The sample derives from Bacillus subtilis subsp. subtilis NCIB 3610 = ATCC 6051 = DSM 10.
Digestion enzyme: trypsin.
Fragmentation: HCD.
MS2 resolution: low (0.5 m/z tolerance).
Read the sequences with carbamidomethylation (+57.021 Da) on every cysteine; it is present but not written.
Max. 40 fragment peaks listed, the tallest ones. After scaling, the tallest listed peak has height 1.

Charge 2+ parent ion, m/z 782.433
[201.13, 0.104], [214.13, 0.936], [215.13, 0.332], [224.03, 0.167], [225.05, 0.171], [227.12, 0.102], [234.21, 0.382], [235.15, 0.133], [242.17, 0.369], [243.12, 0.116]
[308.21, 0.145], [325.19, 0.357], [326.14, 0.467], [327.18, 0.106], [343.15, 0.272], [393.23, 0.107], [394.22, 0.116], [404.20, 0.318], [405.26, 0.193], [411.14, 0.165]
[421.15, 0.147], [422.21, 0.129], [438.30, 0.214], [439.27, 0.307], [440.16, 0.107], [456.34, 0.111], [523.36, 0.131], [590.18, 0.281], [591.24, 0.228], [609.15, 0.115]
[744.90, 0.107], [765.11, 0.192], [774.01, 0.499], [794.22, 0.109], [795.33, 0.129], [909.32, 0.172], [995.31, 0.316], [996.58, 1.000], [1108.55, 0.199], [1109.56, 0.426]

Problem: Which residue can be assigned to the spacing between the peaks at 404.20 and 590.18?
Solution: A gap of 185.98 fits tryptophan (W), residue mass 186.08.

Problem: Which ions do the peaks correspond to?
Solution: 234.21 (y2), 404.20 (y4), 590.18 (y5), 794.22 (y7), 995.31 (y9), 1108.55 (y10), 242.17 (b2), 343.15 (b3), 456.34 (b4), 224.03 (b2-H2O), 225.05 (b2-NH3), 325.19 (b3-H2O), 326.14 (b3-NH3), 438.30 (b4-H2O), 439.27 (b4-NH3), 214.13 (a2), 440.16 (b4-NH3 isotope)

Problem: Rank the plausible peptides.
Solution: QITLISNGFWGLSK - 99%

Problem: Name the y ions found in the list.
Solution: y2, y4, y5, y7, y9 and y10.

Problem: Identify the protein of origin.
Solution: Putative peptide biosynthesis protein YydG (yydG, Q45595), residues 81 to 94.

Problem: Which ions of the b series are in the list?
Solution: b2, b3 and b4.